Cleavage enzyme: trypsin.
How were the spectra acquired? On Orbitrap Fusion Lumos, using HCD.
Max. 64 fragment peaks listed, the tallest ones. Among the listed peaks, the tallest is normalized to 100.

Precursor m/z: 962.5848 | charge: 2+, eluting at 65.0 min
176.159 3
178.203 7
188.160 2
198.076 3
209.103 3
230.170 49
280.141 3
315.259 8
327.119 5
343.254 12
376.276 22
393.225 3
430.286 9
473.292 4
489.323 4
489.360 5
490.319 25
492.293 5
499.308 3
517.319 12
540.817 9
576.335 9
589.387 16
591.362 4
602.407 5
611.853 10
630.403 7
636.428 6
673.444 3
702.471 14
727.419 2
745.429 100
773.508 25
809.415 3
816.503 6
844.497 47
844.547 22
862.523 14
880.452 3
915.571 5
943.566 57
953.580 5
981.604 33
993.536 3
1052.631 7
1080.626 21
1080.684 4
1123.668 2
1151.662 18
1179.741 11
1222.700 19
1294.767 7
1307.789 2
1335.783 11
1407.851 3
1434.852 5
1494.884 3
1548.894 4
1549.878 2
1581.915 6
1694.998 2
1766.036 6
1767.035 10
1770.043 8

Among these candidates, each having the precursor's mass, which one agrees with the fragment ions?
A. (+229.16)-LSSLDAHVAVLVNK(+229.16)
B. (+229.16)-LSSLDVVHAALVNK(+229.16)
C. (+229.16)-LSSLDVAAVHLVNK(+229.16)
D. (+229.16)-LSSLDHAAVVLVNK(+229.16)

Choose B, (+229.16)-LSSLDVVHAALVNK(+229.16).

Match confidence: 99%
Fragment annotation: 376.276 is y1; 490.319 is y2; 589.387 is y3; 702.471 is y4; 773.508 is y5; 844.547 is y6; 981.604 is y7; 1179.741 is y9; 1294.767 is y10; 1407.851 is y11; 1494.884 is y12; 1581.915 is y13; 343.254 is b1; 430.286 is b2; 517.319 is b3; 630.403 is b4; 745.429 is b5; 844.497 is b6; 943.566 is b7; 1080.626 is b8; 540.817 is b8^2; 1151.662 is b9; 576.335 is b9^2; 1222.700 is b10; 611.853 is b10^2; 1335.783 is b11; 1434.852 is b12; 1548.894 is b13; 473.292 is y2-NH3; 499.308 is b3-H2O; 727.419 is b5-H2O; 315.259 is a1; 489.323 is a3; 602.407 is a4; 816.503 is a6; 915.571 is a7; 1052.631 is a8; 1123.668 is a9; 1307.789 is a11; 953.580 is prec-H2O^2; 209.103 is int. HA; 280.141 is int. HAA; 393.225 is int. HAAL; 230.170 is tag ion